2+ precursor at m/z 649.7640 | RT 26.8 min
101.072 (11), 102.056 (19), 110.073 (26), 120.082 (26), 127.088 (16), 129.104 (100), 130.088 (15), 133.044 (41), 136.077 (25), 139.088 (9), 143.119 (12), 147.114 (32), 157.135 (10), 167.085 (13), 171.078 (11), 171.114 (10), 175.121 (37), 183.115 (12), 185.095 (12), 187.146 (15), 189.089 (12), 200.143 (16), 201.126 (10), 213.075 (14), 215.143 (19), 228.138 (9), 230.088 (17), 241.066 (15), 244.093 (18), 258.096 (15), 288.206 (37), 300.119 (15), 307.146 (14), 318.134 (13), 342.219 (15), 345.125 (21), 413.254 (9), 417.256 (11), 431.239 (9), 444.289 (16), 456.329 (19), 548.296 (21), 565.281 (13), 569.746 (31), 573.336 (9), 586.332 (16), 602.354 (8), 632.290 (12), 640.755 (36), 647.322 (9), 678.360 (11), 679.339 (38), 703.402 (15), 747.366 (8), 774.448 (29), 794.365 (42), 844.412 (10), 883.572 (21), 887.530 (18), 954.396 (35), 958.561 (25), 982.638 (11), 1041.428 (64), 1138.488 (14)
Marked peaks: y1 175.121; y2 288.206; y3 417.256; y4 548.296; y5 679.339; y6 794.365; y7 954.396; y8 1041.428; y9 1138.488; y9²⁺ 569.746; b2 258.096; b3 345.125; a1 133.044; precursor-H2O²⁺ 640.755; imm(E) 102.056
Possible sequences:
  C[Carbamidomethyl]PSC[Carbamidomethyl]DMMELR (confidence 99%)
Calculated monoisotopic mass: 1297.4923 Da
Share of listed intensity explained: 36%
Bond coverage: 9 of 9
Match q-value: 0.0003
Protein match: Cell division cycle and apoptosis regulator protein 1 (CCAR1, Q8IX12)
Termini: one end was not made by the enzyme
Stretches of unproven order: none

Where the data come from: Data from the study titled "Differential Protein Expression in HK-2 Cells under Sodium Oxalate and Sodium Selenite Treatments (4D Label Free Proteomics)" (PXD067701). Organism(s): Homo sapiens. Experimental condition: strain: HK-2; material: cells; treatment: sodium oxalate. Proteolysis was carried out with trypsin. The spectra come from Q Exactive, and fragmentation was by HCD.